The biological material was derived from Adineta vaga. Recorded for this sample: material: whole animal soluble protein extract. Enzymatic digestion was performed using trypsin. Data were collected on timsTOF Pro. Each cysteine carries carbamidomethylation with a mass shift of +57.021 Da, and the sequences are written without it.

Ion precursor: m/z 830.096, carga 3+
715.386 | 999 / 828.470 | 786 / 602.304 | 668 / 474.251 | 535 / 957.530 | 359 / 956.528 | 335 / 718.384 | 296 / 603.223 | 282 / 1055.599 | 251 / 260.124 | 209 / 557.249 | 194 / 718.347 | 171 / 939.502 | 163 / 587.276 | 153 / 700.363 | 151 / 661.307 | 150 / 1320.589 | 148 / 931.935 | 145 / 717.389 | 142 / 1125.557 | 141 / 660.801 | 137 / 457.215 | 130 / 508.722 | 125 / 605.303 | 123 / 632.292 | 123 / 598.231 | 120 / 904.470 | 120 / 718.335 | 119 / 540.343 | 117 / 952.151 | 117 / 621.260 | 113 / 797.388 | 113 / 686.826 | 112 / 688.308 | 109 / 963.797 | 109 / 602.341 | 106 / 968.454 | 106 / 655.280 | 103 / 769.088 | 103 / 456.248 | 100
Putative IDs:
#1 ITSTAMLNACQELVQLIQNQGR [0.90]
Theoretical neutral mass: 2487.2574 Da
Share of listed intensity explained: 61%
Bond coverage: 9 of 21
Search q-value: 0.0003
Residues the ladder does not order: I1-A5, N8-E12, Q18-R22
Assigned peaks:
715.386 | 999 <y6> / 828.470 | 786 <y7> / 602.304 | 668 <y5> / 474.251 | 535 <b5> / 957.530 | 359 <y8 13C> / 956.528 | 335 <y8> / 718.384 | 296 <b7> / 603.223 | 282 <?> / 1055.599 | 251 <y9> / 260.124 | 209 <internal STA> / 557.249 | 194 <?> / 718.347 | 171 <?> / 939.502 | 163 <y8-NH3> / 587.276 | 153 <?> / 700.363 | 151 <b7-H2O> / 661.307 | 150 <?> / 1320.589 | 148 <b12> / 931.935 | 145 <?> / 717.389 | 142 <?> / 1125.557 | 141 <?> / 660.801 | 137 <?> / 457.215 | 130 <y4-NH3> / 508.722 | 125 <?> / 605.303 | 123 <b6> / 632.292 | 123 <?> / 598.231 | 120 <?> / 904.470 | 120 <?> / 718.335 | 119 <?> / 540.343 | 117 <?> / 952.151 | 117 <?> / 621.260 | 113 <?> / 797.388 | 113 <?> / 686.826 | 112 <?> / 688.308 | 109 <?> / 963.797 | 109 <?> / 602.341 | 106 <?> / 968.454 | 106 <?> / 655.280 | 103 <?> / 769.088 | 103 <?> / 456.248 | 100 <b5-H2O>